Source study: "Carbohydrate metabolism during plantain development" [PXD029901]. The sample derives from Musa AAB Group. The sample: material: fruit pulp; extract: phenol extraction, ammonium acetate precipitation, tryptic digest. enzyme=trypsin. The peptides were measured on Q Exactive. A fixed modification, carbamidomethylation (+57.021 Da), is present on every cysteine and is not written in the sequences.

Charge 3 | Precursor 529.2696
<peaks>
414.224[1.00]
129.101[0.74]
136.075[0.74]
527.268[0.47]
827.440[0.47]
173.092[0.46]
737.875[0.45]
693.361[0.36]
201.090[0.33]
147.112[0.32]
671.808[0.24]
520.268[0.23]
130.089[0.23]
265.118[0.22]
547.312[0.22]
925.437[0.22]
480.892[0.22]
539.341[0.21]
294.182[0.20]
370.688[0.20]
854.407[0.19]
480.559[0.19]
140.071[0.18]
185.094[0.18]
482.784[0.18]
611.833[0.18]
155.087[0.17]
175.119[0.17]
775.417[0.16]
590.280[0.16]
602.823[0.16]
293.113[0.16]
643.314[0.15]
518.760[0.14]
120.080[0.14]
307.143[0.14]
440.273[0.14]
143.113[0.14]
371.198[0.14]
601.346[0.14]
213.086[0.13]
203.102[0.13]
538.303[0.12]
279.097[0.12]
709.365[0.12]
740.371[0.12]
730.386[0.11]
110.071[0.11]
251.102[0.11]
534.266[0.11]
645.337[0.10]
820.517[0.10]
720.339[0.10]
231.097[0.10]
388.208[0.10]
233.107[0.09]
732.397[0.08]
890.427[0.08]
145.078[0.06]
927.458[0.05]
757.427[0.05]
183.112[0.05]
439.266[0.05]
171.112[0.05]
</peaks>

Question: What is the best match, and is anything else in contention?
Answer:
1) AEYEESGPAIVHRK	0.99

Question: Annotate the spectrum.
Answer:
y1-H2O: 129.101
imm Y: 136.075
a2: 173.092
y12++: 693.361
b2: 201.090
y1: 147.112
y10++: 547.312
y4: 539.341
y9++: 482.784
y11++: 611.833
y11-H2O++: 602.823
y3: 440.273
y10-H2O++: 538.303
imm H: 110.071
y7: 820.517
b13++: 720.339
y8++: 439.266

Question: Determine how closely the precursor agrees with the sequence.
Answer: Against the calculated m/z of 529.2705, the error is -1.7 ppm.